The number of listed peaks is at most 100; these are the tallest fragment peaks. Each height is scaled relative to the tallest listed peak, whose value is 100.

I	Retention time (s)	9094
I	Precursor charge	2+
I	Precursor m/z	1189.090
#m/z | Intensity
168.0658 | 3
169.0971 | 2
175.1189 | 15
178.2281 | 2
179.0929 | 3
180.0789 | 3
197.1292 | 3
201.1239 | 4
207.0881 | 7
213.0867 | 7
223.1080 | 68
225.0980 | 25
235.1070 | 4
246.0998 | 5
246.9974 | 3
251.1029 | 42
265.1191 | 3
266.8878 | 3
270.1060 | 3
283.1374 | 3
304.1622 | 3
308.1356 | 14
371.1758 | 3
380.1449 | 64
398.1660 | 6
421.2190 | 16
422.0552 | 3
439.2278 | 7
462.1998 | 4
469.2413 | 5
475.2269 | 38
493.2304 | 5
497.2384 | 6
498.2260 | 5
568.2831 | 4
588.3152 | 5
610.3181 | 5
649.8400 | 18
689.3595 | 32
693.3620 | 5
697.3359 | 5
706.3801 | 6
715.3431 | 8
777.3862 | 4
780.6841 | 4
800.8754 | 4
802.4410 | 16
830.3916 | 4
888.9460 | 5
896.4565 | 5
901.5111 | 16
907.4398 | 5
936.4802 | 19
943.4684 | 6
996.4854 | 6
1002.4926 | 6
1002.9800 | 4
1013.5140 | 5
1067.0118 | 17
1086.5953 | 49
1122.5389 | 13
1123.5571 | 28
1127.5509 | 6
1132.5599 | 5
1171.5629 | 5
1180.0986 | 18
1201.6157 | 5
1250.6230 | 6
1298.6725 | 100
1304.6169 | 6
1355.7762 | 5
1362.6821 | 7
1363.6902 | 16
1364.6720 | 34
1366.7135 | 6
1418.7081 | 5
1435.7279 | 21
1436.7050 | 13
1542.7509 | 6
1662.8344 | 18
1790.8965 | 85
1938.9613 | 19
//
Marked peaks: 175.1189 is y1+, 304.1622 is y2+, 475.2269 is y4+, 588.3152 is y5+, 689.3595 is y6+, 802.4410 is y7+, 901.5111 is y8+, 1086.5953 is y10+, 1201.6157 is y11+, 1298.6725 is y12+, 649.8400 is y12++, 706.3801 is y13++, 1790.8965 is y16+, 943.4684 is b17-NH3++, 1180.0986 is prec-H2O++, 380.1449 is int SYE, 398.1660 is int PDGQ, 493.2304 is int SYEL, 497.2384 is int PDGQV, 610.3181 is int PDGQVI
ID: [Acetyl]-SSLEKSYELPDGQVITIGNER
Confidence: probable
Modifications: acetylation on the N-terminus | Formula: C102H165N27O38 | Observed mass: 2376.165 Da
Looks chimeric with: HSTIFENLANKADRDQYELL (2+, m/z 1189.10): 225.0980 is b2+, 439.2278 is b4+, 715.3431 is b6+, 936.4802 is y7+, 1013.5140 is b9+, 1122.5389 is y9+, 1127.5509 is b10+, 1435.7279 is y12+, 1938.9613 is y16+

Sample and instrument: Species sampled: Homo sapiens. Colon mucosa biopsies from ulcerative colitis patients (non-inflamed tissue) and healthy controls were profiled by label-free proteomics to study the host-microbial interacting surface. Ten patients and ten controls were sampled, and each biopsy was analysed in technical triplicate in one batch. Sample details: material: colon mucosa biopsy (sigmoid); clinical group: ulcerative colitis (non-inflamed tissue); method: nanoLC C18, Q Exactive Plus, positive DDA, label-free. Ions fragmented via HCD.